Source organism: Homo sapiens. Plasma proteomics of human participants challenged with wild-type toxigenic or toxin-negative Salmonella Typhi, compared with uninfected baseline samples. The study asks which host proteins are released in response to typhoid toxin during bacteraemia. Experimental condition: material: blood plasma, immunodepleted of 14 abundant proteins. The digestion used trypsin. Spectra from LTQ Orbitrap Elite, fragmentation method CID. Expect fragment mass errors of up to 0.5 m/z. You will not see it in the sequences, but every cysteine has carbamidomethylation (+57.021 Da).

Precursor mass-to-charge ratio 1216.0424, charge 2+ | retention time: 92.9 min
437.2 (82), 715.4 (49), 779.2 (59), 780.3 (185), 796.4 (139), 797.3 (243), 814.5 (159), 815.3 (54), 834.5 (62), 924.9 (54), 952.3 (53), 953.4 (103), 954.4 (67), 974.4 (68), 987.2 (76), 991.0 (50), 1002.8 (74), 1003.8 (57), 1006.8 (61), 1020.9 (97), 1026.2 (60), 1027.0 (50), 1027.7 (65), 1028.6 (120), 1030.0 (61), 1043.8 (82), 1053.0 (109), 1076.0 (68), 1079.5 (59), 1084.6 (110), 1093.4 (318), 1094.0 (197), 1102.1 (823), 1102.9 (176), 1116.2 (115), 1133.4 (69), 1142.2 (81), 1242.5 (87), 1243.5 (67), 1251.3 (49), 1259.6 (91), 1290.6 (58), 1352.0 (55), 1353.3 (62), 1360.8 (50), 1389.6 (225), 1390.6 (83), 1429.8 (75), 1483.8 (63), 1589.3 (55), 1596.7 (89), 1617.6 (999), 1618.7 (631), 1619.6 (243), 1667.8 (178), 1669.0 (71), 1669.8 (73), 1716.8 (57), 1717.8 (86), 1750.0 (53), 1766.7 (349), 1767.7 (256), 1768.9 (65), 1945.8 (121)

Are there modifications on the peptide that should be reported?
No modification to report.

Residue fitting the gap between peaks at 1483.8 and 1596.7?
Taking the difference yields 112.9, in agreement with leucine or isoleucine (L/I), residue mass 113.1.

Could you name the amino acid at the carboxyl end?
Leucine or isoleucine, symbol L/I.

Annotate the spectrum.
y_12+ 1360.8; y_14+ +PC 1617.6; y_15+ +V 1716.8; y_17+ +ND 1945.8; b_6+ 715.4; b_7+ +V 814.5; b_11+ 1259.6; b_13+ +SH 1483.8; b_14+ +L 1596.7; b_15+ +A 1667.8; b_15++ 834.5; b_16+ +V 1766.7; b_18++ +CE 1028.6; b_19++ +F 1102.1; b_7-H2O+ 796.4; b_7-NH3+ 797.3; b_11-NH3+ 1242.5; b_7+ M+1 815.3; b_11-NH3+ M+1 1243.5; y_14+ M+1 1618.7; b_16+ M+1 1767.7

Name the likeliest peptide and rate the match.
NGQWNDVPCSTSHLAVCEFPI (prob. 0.99)

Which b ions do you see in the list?
b6, b7, b11, b13, b14, b15, b16, b18 and b19.